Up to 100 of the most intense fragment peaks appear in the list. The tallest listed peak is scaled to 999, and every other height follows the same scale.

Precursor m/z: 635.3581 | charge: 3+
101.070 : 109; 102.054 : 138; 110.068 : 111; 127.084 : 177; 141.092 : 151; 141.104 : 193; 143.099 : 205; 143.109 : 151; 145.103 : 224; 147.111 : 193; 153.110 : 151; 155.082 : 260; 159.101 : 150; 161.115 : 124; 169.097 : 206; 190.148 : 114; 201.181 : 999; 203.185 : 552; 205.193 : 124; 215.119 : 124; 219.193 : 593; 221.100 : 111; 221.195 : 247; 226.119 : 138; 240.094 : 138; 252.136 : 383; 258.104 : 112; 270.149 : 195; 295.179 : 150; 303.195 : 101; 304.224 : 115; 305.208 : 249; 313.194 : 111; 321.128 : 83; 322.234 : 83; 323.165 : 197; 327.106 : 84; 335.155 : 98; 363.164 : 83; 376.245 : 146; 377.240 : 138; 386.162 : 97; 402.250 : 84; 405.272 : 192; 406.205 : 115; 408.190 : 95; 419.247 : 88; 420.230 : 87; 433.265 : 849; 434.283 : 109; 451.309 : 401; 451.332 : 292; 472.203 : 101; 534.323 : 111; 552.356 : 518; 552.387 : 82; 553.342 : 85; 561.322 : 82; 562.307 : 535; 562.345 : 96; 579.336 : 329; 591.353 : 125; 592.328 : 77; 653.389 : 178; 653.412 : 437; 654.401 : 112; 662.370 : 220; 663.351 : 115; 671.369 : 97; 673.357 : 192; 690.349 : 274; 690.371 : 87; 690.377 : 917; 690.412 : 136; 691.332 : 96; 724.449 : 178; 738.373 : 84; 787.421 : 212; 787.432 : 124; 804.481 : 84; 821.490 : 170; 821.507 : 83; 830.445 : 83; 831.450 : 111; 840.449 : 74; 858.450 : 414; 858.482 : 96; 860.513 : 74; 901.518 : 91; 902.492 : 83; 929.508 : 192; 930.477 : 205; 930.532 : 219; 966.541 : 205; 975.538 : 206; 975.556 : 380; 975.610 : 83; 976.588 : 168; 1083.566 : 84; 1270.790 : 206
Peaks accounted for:
- Q immonium, 101.070
- E immonium, 102.054
- internal-APG, 226.119
- cleaved tag, 305.208
- y5-H2O^2, 402.250
- a1, 405.272
- b1, 433.265
- y1-NH3, 434.283
- y1, 451.309
- a2, 534.323
- y2, 552.356
- b2, 562.307
- y3, 653.412
- a3, 662.370
- b3-NH3, 673.357
- b3, 690.371
- y4, 724.449
- b4, 787.421
- y5-NH3, 804.481
- y5, 821.507
- b5-H2O, 840.449
- b5, 858.450
- y6-H2O, 860.513
- b6, 929.508
- y7, 975.556
- b8, 1083.566
Leading candidate: [+304.2054]-QEQPAAPGPATTK[+304.2054]
P(correct): 99%
Modified residues: an iTRAQ 8-plex tag on the N-terminus and an iTRAQ 8-plex tag on K13
Monoisotopic mass: 1903.0624 Da
Mass error: -5.2 ppm
Matched intensity: 32%
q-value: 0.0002
Organism: Rattus norvegicus
Neutral mass: 1903.052 Da

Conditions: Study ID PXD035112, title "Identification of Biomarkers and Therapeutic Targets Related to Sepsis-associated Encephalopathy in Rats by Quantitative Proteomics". The sample analysed here came from Rattus norvegicus. The sample: strain: Sprague-Dawley; material: whole brain tissue; time: 24 h after surgery; mixed groups: cecal ligation and puncture sepsis and sham surgery. The protease used was trypsin. The instrument in this experiment was TripleTOF 5600.